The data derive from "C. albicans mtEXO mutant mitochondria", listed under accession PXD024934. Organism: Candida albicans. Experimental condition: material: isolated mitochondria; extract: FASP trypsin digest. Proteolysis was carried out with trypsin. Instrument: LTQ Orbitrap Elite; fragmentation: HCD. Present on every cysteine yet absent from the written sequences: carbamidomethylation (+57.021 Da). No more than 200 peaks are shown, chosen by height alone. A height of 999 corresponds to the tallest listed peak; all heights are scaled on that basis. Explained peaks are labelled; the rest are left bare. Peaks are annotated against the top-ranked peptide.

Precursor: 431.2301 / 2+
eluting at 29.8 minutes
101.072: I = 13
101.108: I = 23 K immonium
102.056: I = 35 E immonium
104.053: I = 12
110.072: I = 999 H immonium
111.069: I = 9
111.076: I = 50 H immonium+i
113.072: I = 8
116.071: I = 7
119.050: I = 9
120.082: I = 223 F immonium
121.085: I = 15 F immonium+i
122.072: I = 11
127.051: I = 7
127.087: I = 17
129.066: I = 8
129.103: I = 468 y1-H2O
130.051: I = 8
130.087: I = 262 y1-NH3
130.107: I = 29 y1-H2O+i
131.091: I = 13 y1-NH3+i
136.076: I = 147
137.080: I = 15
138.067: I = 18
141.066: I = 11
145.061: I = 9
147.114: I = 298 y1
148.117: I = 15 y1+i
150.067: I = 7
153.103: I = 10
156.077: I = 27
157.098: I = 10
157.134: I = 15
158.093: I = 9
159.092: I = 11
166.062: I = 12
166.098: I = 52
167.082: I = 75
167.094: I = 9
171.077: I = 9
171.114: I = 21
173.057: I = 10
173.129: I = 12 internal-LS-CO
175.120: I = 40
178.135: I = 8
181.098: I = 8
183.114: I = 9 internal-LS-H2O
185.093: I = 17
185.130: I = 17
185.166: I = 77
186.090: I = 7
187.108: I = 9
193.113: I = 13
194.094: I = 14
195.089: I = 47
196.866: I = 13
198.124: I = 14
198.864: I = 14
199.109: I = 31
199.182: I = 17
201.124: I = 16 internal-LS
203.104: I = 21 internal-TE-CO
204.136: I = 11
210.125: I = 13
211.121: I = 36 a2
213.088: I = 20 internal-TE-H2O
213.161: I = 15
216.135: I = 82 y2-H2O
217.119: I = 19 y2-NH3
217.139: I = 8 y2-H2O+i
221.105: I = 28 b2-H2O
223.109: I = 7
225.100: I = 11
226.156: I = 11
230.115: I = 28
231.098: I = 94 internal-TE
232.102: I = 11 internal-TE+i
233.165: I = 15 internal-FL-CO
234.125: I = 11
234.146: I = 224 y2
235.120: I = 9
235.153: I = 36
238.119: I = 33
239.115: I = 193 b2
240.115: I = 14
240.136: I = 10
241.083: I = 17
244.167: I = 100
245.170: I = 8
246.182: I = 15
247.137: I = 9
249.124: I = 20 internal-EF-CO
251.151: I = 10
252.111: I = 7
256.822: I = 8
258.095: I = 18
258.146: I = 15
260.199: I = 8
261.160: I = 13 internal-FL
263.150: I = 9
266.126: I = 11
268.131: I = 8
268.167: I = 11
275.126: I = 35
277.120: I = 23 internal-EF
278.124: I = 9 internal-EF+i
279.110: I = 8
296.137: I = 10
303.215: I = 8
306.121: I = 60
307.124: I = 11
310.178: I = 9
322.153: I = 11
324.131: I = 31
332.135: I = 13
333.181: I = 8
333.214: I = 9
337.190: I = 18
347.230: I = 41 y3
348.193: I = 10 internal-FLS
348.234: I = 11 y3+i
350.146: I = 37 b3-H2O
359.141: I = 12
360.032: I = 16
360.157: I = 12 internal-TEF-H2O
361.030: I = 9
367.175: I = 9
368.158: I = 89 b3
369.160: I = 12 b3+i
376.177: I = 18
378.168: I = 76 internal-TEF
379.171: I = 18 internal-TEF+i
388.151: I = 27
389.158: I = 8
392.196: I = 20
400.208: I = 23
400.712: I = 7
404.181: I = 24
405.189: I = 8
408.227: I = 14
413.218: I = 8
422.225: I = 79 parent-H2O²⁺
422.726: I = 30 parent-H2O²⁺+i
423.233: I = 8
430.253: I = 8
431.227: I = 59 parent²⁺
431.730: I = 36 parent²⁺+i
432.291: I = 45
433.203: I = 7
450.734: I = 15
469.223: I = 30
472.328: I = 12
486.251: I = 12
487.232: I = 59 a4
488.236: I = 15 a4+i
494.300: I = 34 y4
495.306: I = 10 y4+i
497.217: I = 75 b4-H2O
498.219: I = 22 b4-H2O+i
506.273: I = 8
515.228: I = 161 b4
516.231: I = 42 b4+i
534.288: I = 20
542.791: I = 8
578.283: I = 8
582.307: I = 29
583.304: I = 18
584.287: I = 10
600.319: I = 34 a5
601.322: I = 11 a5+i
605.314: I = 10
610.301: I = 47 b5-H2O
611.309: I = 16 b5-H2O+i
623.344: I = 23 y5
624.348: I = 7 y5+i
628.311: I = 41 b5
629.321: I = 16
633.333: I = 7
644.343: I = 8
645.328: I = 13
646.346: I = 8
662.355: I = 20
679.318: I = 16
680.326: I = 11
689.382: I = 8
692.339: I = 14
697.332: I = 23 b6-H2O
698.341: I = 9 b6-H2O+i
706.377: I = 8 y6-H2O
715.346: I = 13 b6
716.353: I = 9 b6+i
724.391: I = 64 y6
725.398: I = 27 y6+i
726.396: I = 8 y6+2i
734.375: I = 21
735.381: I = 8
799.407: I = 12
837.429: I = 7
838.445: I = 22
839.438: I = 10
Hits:
1) HTEFLSK - 0.99
Modifications: none; Formula: C39H60N10O12; Theoretical neutral mass: 860.4392 Da; Error: +7.5 ppm; Explained intensity: 67%; Backbone bonds with an ion: 6 of 6; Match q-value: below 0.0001; Protein match: Small ribosomal subunit protein uS5m (CAALFM_C110470WA, A0A1D8PEV9); Taxon: Candida albicans; Precursor neutral mass: 860.446 Da; Order not shown by the fragments: none